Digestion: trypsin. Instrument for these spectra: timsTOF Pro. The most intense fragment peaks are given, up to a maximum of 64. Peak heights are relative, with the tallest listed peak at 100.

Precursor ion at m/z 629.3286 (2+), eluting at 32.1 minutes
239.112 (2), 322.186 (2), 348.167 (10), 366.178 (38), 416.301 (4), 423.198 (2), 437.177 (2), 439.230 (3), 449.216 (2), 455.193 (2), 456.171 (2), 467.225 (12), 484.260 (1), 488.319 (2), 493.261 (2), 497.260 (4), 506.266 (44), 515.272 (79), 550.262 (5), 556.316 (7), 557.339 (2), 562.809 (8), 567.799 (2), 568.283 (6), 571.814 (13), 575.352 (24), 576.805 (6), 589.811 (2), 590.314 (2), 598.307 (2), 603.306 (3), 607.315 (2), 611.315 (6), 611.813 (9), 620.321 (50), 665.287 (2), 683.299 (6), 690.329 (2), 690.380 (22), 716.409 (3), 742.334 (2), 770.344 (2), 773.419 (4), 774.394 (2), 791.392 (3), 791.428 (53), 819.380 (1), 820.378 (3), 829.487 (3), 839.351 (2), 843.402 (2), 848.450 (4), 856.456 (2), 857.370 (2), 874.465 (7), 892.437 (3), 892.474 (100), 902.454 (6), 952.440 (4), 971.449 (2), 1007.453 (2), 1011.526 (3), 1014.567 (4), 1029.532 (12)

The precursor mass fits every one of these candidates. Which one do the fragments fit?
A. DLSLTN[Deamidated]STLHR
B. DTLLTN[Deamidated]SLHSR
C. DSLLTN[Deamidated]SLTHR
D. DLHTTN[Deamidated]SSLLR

Selected: D, DLHTTN[Deamidated]SSLLR. Matching b and y ions: 3 for A, 1 for B, 1 for C and 14 for D.

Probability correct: 0.99
Explained peaks:
239.112,internal HT
348.167,b3-H2O
366.178,b3
439.230,a4
449.216,b4-H2O
455.193,internal HTTN[Deamidated]
467.225,b4
488.319,y4
506.266,y9-H2O(2+)
515.272,y9(2+)
550.262,b5-H2O
557.339,y5-H2O
562.809,y10-H2O(2+)
568.283,b5
571.814,y10(2+)
575.352,y5
620.321,prec-H2O(2+)
665.287,b6-H2O
683.299,b6
690.380,y6
742.334,a7
770.344,b7
773.419,y7-H2O
774.394,y7-NH3
791.428,y7
839.351,b8-H2O
857.370,b8
874.465,y8-H2O
892.474,y8
952.440,b9-H2O
1011.526,y9-H2O
1029.532,y9